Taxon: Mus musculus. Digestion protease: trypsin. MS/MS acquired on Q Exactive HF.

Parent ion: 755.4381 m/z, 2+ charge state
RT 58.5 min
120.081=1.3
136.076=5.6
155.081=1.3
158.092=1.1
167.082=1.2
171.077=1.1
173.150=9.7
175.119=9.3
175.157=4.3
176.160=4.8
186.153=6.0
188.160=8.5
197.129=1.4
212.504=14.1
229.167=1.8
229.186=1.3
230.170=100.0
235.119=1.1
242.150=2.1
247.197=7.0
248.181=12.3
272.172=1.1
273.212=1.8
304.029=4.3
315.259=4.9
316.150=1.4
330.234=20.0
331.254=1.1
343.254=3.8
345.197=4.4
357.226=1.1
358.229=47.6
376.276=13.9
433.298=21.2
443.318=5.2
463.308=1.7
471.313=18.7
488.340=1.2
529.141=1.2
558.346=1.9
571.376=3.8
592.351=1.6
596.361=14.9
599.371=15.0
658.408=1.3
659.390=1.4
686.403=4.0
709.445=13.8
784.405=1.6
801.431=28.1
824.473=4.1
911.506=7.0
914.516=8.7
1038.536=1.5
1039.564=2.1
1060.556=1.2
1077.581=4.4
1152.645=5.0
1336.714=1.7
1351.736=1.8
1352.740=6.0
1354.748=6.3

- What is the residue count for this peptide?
  A total of 9 residues.

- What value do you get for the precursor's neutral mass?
  Applying (m/z − 1.00728) × 2 yields 1508.862 Da.

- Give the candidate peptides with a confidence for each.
  1. [+229.1629]-QLQSDLYGK[+229.1629]: very strong, 99%

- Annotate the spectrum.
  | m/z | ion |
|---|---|
| 136.08 | immonium Y |
| 230.17 | cleaved tag |
| 242.15 | internal-LQ |
| 316.15 | internal-SDL |
| 330.23 | a1 |
| 358.23 | b1 |
| 376.28 | y1 |
| 433.30 | y2 |
| 443.32 | a2 |
| 471.31 | b2 |
| 571.38 | a3 |
| 596.36 | y3 |
| 599.37 | b3 |
| 658.41 | a4 |
| 686.40 | b4 |
| 709.45 | y4 |
| 784.41 | b5-NH3 |
| 801.43 | b5 |
| 824.47 | y5 |
| 911.51 | y6 |
| 914.52 | b6 |
| 1039.56 | y7 |
| 1060.56 | b7-NH3 |
| 1077.58 | b7 |
| 1152.65 | y8 |